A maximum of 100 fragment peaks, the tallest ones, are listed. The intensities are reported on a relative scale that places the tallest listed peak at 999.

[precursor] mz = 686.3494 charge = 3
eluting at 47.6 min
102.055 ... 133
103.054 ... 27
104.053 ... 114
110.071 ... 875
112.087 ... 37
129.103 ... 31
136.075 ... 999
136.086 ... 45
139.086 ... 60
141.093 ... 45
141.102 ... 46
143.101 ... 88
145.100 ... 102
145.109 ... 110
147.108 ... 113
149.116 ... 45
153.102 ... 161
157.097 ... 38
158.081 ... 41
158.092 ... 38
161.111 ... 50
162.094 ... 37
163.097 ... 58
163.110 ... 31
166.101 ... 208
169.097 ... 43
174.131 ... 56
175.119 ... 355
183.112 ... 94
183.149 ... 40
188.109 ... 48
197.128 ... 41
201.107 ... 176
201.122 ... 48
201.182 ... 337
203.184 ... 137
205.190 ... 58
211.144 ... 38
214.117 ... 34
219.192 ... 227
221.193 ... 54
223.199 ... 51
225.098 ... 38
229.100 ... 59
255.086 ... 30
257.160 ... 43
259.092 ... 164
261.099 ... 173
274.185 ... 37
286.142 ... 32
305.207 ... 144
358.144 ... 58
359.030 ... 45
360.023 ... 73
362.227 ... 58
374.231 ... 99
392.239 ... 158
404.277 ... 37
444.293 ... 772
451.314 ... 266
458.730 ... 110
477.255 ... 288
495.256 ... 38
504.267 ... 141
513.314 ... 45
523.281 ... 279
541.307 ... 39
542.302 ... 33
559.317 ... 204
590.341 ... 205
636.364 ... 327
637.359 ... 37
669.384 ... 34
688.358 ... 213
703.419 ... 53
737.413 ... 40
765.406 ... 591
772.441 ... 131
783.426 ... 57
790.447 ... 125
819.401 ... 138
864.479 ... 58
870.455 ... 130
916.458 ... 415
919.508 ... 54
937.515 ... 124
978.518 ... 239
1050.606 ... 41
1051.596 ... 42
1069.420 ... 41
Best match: (itraq8)-SMLEVNYPMEN(deam)GIVR
Confidence: 99%
Molecular formula: C82[13C]7H145N22[15N]O28S2
Precursor error: -0.6 ppm
Cleavages seen: 13 of 14
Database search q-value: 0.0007
Measured neutral mass: 2056.026 Da
Order not shown by the fragments: G12-I13
Assigned peaks: 175.119 y1; 274.185 y2; 444.293 y4; 559.317 y5; 688.358 y6; 819.401 y7; 916.458 y8; 458.730 y8++; 392.239 b1; 523.281 b2; 636.364 b3; 765.406 b4; 864.479 b5; 978.518 b6; 158.092 y1-NH3; 257.160 y2-NH3; 737.413 a4; 214.117 internal VN; 229.100 internal PM; 358.144 internal PME; 102.055 imm. E; 104.053 imm. M; 112.087 imm. R-NH3; 136.075 imm. Y

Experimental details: Protease: trypsin. The mass spectrometer used for acquisition was Q Exactive.